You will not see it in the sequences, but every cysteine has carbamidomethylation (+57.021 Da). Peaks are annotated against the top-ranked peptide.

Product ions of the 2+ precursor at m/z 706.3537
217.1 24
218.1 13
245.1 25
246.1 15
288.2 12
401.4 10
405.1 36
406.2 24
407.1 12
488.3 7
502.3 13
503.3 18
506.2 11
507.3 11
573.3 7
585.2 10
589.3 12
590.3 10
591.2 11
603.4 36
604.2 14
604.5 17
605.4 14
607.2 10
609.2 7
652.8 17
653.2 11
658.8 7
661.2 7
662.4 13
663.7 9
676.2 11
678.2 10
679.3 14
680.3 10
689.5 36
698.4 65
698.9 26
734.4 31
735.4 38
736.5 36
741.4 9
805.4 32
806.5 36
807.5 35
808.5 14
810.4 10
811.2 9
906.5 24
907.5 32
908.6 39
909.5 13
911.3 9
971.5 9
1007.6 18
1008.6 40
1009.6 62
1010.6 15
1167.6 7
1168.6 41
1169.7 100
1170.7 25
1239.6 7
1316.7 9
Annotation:
a2	217.1
b2	245.1
y2	288.2
y3	401.4
b3	405.1
b4-H2O	488.3
y4	502.3
b4	506.2
b5-H2O	589.3
y5	603.4
b5	607.2
b6-NH3	661.2
b6	678.2
y6	734.4
y7	805.4
y8	906.5
y9	1007.6
y10	1167.6
Possible identities: {"PFCTTAMTTLLR": 0.99}
Modifications: only the fixed ones | Matched intensity: 25% | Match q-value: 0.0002 | Protein match: Altered inheritance of mitochondria protein 24, mitochondrial (AB1Y20_002566, A0AB34J9F1) | Protein positions: 2-13

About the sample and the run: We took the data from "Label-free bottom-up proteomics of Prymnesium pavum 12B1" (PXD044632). The biological source of the sample is Prymnesium parvum. Lyophilized cells lysed in urea/SDS buffer, sonicated, reduced (DTT), alkylated (IAA), trypsin digested; nanoLC C18 (150 mm) 183-min gradient, Orbitrap Fusion positive mode, data-dependent HCD with ion-trap MS2. Sample details: strain: 12B1; material: lyophilized cell pellet; extract: tryptic peptides (urea/SDS lysate). The proteins had been digested by trypsin. Instrument: Orbitrap Fusion, CID. The fragment scans are low resolution (about ±0.5 m/z).